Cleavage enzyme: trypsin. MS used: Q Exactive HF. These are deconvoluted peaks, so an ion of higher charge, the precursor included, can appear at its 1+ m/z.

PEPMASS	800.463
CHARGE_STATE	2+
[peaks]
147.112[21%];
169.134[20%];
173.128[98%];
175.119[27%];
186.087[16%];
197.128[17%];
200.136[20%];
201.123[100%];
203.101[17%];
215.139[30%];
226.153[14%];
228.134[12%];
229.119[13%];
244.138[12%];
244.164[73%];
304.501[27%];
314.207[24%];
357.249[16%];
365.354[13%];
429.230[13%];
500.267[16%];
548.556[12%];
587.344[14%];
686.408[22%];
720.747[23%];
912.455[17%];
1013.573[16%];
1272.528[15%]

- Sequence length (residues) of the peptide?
  The peptide has 15 residues.

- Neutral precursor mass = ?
  1598.911 Da, obtained as 2 × (m/z − 1.00728).

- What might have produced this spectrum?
  SLLTTAEVVVTEIPK
How sure: confident

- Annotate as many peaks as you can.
  147.112 → y1
173.128 → a2
197.128 → LT-H2O internal
201.123 → b2
203.101 → TT internal
215.139 → LT internal
226.153 → y2-H2O
229.119 → EV internal
244.164 → y2
314.207 → b3
357.249 → y3
587.344 → b6
686.408 → y6
1013.573 → b10

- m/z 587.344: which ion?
  The ion b6 accounts for m/z 587.344: the first 6 residues (SLLTTA), charge 1+.

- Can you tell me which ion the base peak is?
  m/z: 201.123 | Ion: b2 | Description: the first 2 residues (SL), charge 1+

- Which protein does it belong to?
  60 kDa heat shock protein, mitochondrial (HSPD1, P10809), residues 537 to 551.

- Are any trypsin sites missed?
  None were missed.